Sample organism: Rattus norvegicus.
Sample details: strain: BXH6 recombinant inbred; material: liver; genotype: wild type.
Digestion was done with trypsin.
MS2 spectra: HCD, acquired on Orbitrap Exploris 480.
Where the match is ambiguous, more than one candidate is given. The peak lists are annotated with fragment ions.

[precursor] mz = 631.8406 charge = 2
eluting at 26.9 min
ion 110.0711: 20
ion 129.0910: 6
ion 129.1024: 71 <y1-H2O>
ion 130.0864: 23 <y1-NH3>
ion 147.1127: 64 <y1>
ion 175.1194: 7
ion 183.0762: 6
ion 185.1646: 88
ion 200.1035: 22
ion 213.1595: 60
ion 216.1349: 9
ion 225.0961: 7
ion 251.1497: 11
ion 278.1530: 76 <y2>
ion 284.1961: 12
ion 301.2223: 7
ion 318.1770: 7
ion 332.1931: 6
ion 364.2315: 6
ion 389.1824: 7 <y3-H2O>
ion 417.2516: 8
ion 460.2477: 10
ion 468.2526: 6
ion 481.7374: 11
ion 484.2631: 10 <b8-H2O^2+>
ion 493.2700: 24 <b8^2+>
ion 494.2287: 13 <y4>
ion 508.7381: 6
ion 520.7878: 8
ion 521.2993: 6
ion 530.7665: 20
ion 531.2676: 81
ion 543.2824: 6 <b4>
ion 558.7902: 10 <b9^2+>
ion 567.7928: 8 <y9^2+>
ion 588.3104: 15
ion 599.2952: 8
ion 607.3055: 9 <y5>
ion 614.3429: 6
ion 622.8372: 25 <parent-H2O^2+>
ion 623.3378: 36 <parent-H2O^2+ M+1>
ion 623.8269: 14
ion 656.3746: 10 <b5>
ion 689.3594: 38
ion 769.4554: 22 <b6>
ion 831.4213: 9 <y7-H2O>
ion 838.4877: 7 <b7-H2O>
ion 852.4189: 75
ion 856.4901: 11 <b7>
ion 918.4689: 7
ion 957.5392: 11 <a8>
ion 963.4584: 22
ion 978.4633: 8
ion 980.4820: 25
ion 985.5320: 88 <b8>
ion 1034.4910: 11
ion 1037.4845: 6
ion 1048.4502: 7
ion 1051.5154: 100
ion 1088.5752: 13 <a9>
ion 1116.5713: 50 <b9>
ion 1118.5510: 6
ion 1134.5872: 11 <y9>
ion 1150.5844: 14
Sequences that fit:
#1 KREEILSEMK 99%
Formula: C53H95N15O18S
Theoretical neutral mass: 1261.6700 Da
Error: -2.7 ppm
Share of listed intensity explained: 44%
Observed mass: 1261.667 Da